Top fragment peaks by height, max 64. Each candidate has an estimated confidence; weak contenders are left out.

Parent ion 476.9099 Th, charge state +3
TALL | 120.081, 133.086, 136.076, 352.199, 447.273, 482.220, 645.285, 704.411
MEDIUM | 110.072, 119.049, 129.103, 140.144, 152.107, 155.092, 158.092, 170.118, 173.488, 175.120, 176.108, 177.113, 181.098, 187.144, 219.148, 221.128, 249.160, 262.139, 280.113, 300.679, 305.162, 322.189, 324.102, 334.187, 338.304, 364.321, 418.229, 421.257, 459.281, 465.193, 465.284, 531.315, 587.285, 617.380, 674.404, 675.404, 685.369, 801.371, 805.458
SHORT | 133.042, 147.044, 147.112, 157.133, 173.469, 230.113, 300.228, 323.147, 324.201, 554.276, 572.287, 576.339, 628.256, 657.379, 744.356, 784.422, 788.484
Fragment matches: 110.072 is immonium H; 120.081 is immonium F; 133.042 is immonium C(cam); 136.076 is immonium Y; 158.092 is y1-NH3; 175.120 is y1; 305.162 is y2-NH3; 322.189 is y2; 323.147 is y4^2+; 324.102 is int(YC(cam)); 324.201 is a2; 334.187 is b2-H2O; 352.199 is b2; 447.273 is b3-H2O; 465.193 is y3-NH3; 465.284 is b3; 482.220 is y3; 554.276 is b8^2+; 628.256 is y4-NH3; 645.285 is y4; 657.379 is a5; 685.369 is b5; 744.356 is y5; 801.371 is y6
Leading candidate: HK(hib)LYGVYC(cam)FR
Probability: 90%
Modifications: hydroxyisobutyrylation on K2 and carbamidomethylation on C8
Chemical formula: C67H97N17O16S
Calculated mass: 1427.7020 Da
Share of listed intensity explained: 53%
Bond coverage: 8 of 9
Organism: Mus musculus
Precursor neutral mass: 1427.708 Da

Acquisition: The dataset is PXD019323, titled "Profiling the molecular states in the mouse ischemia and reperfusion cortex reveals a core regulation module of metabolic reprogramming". Sample from Mus musculus. Digestion of the proteins employed trypsin. The instrument was Q Exactive Plus, and the fragmentation method was HCD.